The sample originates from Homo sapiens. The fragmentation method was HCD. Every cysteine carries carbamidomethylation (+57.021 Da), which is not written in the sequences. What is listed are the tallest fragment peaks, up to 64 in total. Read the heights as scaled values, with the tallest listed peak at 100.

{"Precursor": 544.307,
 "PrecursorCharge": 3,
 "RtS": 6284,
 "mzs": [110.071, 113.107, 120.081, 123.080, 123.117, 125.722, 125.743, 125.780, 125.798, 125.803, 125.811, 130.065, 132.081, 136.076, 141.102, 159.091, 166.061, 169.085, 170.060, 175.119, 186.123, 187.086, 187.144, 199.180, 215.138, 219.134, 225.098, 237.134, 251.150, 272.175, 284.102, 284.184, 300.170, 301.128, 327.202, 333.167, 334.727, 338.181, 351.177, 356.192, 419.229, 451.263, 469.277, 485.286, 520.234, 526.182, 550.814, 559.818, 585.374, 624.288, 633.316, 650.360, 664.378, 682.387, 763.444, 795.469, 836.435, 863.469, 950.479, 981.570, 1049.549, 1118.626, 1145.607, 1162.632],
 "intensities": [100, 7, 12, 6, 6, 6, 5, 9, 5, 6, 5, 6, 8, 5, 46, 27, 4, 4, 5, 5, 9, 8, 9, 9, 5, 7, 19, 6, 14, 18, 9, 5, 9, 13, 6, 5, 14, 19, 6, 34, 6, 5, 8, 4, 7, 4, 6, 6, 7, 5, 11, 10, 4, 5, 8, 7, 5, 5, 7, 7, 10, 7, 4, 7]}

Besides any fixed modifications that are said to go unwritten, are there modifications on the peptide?
No, none.

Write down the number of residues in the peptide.
14 residues long.

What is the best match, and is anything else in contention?
IWNVHSVLNVLHSL, probability 98%

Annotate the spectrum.
immonium H 110.071, y3 356.192, immonium W 159.091, y3-H2O 338.181, HS internal 225.098, a2 272.175, LH internal 251.150, WN internal 301.128, b5-NH3 633.316, b2 300.170, y4 469.277, b10 1162.632, y9 981.570, y7 795.469, y2 219.134, y10 1118.626, y10-H2O++ 550.814, NVH internal 351.177, VH internal 237.134, VLN internal 327.202, y10++ 559.818, y4-H2O 451.263, b7 836.435, y6 682.387, b10-NH3 1145.607, y6-H2O 664.378

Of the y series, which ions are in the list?
y2, y3, y4, y6, y7, y9 and y10.